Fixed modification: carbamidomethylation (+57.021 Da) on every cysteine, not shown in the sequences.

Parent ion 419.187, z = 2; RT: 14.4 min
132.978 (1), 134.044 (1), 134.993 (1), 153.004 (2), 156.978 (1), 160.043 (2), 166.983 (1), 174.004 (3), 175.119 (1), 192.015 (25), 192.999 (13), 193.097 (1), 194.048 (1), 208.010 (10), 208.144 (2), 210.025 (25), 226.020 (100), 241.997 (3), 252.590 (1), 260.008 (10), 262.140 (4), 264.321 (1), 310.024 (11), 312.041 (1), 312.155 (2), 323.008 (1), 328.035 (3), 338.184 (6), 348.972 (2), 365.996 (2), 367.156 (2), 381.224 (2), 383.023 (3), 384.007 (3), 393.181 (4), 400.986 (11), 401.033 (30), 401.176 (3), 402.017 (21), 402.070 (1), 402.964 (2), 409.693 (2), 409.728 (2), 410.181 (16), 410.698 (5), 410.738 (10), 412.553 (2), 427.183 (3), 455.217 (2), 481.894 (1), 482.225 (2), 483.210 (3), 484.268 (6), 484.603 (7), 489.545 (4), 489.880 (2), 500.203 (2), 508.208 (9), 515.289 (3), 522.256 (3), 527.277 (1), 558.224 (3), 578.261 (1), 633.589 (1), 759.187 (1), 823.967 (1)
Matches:
  ESIDMDK - 85%
Modifications: none; Molecular formula: C33H56N8O15S; Explained intensity: 10%; Bond coverage: 3 of 6; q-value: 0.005; Protein's organism: Staphylococcus aureus; Neutral mass: 836.359 Da; Order not fixed by the main ion series: E1-I3, D6-K7
Peaks accounted for:
| m/z | ion |
|---|---|
| 262.140 | y2 |
| 393.181 | y3 |
| 508.208 | y4 |
| 312.155 | b3-H2O |
| 427.183 | b4-H2O |
| 558.224 | b5-H2O |
| 410.181 | p-H2O++ |

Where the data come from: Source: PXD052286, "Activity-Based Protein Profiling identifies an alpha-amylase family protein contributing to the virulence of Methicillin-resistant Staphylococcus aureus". Sample species: Staphylococcus aureus. Sample conditions: strain: USA300 JE2; material: cells; medium: tryptic soy agar with 100 mM MgCl2; time: 24 h growth; extract: streptavidin enrichment of probe-labelled proteins. Enzymatic digestion was performed using trypsin. Fragmentation was carried out by CID, with LTQ Orbitrap as the instrument.